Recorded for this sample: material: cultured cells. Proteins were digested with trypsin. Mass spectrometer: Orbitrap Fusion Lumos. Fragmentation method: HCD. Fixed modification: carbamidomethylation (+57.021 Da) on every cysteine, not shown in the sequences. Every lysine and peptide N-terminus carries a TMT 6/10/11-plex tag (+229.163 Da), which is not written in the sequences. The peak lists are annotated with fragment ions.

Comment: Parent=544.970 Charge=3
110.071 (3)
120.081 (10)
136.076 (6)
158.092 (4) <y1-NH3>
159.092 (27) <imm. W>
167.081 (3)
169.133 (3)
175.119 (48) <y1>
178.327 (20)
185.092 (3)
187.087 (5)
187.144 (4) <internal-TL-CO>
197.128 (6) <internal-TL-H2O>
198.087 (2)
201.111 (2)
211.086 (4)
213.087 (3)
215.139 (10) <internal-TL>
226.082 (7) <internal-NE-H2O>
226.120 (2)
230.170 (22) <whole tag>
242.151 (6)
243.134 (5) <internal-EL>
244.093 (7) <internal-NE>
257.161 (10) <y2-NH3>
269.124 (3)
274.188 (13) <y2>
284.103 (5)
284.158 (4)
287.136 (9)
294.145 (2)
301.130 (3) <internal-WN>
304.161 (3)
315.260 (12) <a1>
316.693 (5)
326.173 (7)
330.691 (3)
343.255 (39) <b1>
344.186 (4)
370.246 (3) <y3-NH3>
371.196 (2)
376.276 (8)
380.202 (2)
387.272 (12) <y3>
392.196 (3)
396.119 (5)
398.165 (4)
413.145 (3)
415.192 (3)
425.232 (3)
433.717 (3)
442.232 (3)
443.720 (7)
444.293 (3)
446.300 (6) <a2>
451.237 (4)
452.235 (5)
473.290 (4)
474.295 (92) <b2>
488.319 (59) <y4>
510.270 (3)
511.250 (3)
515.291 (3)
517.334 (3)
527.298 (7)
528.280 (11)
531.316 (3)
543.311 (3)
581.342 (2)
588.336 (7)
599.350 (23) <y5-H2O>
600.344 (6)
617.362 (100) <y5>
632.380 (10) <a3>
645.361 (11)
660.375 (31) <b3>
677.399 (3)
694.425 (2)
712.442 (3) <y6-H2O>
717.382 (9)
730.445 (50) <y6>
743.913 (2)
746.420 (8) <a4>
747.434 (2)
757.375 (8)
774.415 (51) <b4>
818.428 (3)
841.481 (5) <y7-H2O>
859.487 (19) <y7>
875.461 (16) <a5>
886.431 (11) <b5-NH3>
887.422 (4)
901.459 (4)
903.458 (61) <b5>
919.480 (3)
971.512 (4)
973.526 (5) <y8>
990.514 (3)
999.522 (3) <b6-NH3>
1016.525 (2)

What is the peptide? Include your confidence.
IMWNELETLVR
Estimated confidence: firm, 99%

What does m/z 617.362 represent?
The peak at m/z 617.362 is assigned to y5, which represents the last 5 residues (ETLVR), charge 1+.

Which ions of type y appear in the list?
y1, y2, y3, y4, y5, y6, y7 and y8.